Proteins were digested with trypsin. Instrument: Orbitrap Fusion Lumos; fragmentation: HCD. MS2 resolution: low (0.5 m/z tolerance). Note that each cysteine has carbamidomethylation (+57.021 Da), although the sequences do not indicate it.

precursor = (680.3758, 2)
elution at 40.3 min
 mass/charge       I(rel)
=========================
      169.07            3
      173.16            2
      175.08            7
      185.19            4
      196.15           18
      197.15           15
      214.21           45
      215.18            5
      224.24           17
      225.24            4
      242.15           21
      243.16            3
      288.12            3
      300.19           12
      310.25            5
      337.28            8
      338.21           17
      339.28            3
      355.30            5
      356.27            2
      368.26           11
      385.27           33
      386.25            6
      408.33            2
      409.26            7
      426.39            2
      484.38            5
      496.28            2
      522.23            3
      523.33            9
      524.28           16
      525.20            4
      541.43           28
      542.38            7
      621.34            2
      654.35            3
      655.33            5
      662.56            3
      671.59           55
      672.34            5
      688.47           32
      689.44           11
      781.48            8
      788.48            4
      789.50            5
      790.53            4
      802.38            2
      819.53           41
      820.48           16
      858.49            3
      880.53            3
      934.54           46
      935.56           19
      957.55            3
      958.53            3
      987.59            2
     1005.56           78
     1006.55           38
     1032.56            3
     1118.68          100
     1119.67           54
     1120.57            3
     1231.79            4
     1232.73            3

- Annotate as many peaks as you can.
  y1 +R	175.08
y2 +I	288.12
y3 +P	385.27
y4 +V	484.38
y6 +FG	688.47
y7 +M	819.53
y8 +D	934.54
y9 +A	1005.56
y10 +I	1118.68
y11 +I	1231.79
b2 +QI	242.15
b3 +I	355.30
b4 +A	426.39
y3-NH3	368.26
y9-H2O	987.59
b2-H2O	224.24
b3-H2O	337.28
b3-NH3	338.21
b4-H2O	408.33
b4-NH3	409.26
b5-H2O	523.33
b5-NH3	524.28
b6-H2O	654.35
b6-NH3	655.33
b8-H2O	858.49
b9-H2O	957.55
a2	214.21
y5 or b5	541.43
parent-H2O++	671.59
y3 iso1	386.25
b5-NH3 iso1	525.20
y6 iso1	689.44
y7 iso1	820.48
y8 iso1	935.56
y9 iso1	1006.55
y10 iso1	1119.67
y11 iso1	1232.73

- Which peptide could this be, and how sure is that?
  QIIADMFGVPIR (confidence 99%)

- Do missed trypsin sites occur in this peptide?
  It has none.

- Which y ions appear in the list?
  y1, y2, y3, y4, y6, y7, y8, y9, y10 and y11.

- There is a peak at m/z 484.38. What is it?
  The peak at m/z 484.38 is the ion y4, which here means the last 4 residues (VPIR), charge 1+.

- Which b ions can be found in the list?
  b2, b3 and b4.